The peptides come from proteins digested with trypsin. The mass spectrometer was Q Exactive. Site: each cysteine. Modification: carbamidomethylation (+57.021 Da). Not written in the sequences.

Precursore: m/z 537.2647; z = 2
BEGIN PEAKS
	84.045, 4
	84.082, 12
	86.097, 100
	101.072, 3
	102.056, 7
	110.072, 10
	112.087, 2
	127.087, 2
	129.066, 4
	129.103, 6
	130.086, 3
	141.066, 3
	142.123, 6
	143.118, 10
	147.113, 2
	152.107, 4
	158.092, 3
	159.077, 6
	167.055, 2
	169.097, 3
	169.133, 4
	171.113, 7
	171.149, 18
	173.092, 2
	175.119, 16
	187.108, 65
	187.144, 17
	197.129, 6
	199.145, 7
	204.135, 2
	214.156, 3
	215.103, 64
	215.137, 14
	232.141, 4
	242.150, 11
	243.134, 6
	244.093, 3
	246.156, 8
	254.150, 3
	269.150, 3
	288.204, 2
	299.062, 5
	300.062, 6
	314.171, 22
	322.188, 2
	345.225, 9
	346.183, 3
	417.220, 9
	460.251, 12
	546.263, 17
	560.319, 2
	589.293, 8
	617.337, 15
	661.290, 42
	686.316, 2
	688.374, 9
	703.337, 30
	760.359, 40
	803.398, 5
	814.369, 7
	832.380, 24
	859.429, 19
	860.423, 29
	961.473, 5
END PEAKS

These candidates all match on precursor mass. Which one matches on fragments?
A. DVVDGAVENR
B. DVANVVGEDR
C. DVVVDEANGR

Option: C; peptide: DVVVDEANGR. Totals of matched b and y ions: 5 for A, 3 for B and 10 for C.

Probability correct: 0.99
Fragment assignments:
84.045,imm E-H2O
102.056,imm E
112.087,imm R-NH3
158.092,y1-NH3
175.119,y1
187.108,a2
215.103,b2
232.141,y2
314.171,b3
346.183,y3
417.220,y4
546.263,y5
661.290,y6
760.359,y7
859.429,y8